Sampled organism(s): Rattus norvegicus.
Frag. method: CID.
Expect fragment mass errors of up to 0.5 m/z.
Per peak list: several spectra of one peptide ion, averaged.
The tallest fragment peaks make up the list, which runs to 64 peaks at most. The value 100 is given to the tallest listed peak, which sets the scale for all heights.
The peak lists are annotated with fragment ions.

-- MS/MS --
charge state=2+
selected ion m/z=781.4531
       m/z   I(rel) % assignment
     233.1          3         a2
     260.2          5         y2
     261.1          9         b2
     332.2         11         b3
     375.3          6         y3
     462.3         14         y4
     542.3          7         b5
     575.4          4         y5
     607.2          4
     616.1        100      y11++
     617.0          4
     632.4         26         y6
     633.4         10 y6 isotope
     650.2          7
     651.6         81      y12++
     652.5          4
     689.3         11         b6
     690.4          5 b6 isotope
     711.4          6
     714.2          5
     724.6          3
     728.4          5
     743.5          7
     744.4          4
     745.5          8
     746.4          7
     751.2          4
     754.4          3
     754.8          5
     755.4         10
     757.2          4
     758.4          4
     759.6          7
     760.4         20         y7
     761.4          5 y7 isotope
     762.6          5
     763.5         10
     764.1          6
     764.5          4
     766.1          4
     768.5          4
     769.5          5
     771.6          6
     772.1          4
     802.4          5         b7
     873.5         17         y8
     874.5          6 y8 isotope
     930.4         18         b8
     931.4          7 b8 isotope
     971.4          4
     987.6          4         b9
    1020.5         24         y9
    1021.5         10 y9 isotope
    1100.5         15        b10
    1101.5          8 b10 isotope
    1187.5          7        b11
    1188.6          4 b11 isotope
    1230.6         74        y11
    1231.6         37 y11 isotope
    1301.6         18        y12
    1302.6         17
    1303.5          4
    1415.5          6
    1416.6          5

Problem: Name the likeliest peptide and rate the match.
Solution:
1. LFAPIFLQGLSDLK - 99%

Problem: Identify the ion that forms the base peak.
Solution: The signal at m/z 616.1 corresponds to y11++, namely the last 11 residues (PIFLQGLSDLK), charge 2+.